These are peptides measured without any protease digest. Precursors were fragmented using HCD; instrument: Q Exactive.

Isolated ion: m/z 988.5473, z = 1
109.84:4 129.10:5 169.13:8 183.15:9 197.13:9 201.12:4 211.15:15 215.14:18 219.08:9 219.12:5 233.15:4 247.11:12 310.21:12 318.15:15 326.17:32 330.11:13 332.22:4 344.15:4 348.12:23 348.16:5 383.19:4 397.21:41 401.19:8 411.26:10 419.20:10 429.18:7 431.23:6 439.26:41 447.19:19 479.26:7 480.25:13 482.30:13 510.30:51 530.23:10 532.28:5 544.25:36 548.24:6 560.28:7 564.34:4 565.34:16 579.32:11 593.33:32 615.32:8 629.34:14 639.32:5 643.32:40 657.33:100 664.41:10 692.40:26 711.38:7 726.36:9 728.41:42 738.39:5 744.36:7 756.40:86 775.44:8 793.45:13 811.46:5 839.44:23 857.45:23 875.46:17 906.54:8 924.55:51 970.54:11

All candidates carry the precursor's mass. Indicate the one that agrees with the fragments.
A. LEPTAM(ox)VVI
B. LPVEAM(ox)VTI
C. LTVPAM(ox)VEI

Pick B, LPVEAM(ox)VTI. Matched b and y ions: 2 for A, 11 for B and 7 for C.

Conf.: 99%
Interpreted peaks: {"183.15": "a2", "211.15": "b2", "215.14": "y2-H2O", "233.15": "y2", "310.21": "b3", "318.15": "AM(ox)V internal", "326.17": "PVE internal", "330.11": "EAM(ox)-H2O internal", "332.22": "y3", "348.12": "EAM(ox) internal", "348.16": "M(ox)VT internal", "397.21": "PVEA internal", "411.26": "a4", "419.20": "AM(ox)VT internal", "439.26": "b4", "447.19": "VEAM(ox) internal", "479.26": "y4", "482.30": "a5", "510.30": "b5", "532.28": "y5-H2O", "544.25": "PVEAM(ox) internal", "593.33": "b6-CH4SO", "629.34": "a6", "639.32": "b6-H2O", "643.32": "PVEAM(ox)V internal", "657.33": "b6", "692.40": "b7-CH4SO", "728.41": "a7", "738.39": "b7-H2O", "756.40": "b7", "793.45": "b8-CH4SO", "811.46": "y8-CH4SO", "839.44": "b8-H2O", "857.45": "b8", "875.46": "y8", "924.55": "precursor-CH4SO", "970.54": "precursor-H2O"}